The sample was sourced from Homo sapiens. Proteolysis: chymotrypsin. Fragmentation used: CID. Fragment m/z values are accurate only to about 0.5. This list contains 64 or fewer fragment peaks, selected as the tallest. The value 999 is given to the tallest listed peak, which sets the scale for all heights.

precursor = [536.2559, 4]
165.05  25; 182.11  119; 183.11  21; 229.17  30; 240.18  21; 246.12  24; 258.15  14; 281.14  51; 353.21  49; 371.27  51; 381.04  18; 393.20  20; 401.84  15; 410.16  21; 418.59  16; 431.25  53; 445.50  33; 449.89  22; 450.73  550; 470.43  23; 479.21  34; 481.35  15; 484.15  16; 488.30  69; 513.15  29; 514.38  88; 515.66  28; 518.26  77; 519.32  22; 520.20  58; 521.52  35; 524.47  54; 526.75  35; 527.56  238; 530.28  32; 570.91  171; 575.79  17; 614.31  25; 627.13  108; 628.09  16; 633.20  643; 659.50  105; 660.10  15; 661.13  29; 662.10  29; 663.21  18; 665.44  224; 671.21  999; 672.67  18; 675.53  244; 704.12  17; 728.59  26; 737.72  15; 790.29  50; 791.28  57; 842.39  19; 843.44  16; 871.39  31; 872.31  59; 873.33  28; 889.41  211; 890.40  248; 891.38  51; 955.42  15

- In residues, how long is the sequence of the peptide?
  18 residues.

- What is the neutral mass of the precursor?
  2140.994 Da, from (m/z − 1.00728) × 4.

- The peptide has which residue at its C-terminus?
  Histidine [H].

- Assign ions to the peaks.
  246.12 [b2], 513.15 [y4], 514.38 [y8++], 570.91 [y9++], 627.13 [y10++ or y16-H2O+++], 633.20 [y16+++], 671.21 [y11++ or y17+++], 871.39 [b8-H2O], 872.31 [b8-NH3], 873.33 [b8-NH3 M+1], 889.41 [b8]

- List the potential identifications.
    MNGDRIDSLLENDRQQTH, probability 99%

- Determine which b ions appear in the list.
  b2 and b8.

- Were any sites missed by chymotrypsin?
  The sequence shows 2: after L9 and L10.

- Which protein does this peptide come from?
  Clusterin (CLU, P10909), residues 154 to 171.